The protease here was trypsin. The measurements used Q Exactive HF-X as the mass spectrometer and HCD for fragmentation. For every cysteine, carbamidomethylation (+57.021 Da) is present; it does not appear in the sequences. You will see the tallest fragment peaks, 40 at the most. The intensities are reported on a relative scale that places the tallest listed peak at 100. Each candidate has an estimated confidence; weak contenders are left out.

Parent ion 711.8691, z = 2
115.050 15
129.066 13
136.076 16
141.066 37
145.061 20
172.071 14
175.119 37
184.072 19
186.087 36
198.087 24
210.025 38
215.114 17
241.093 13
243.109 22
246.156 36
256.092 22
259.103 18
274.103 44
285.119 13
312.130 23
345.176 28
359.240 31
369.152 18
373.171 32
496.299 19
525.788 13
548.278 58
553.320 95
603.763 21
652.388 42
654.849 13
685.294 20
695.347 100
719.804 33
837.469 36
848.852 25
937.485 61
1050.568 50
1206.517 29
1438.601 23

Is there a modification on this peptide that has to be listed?
Yes. Modification entry: a diglycine remnant of ubiquitin on K6.

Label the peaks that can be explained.
141.07 is b2-H2O+, 175.12 is y1+, 256.09 is b3-H2O+, 274.10 is b3+, 345.18 is a4+, 373.17 is b4+, 525.79 is y8++, 548.28 is y5+, 695.35 is y6+, 937.49 is y7+, 1050.57 is y8+

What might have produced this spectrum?
ASDVLK[+114.0429]FGQSTR, 99%

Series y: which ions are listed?
y1, y5, y6, y7 and y8.

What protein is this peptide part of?
Transcriptional regulator SNIP1, contains FHA domain (A0A0F7SWK2), residues 238 to 249.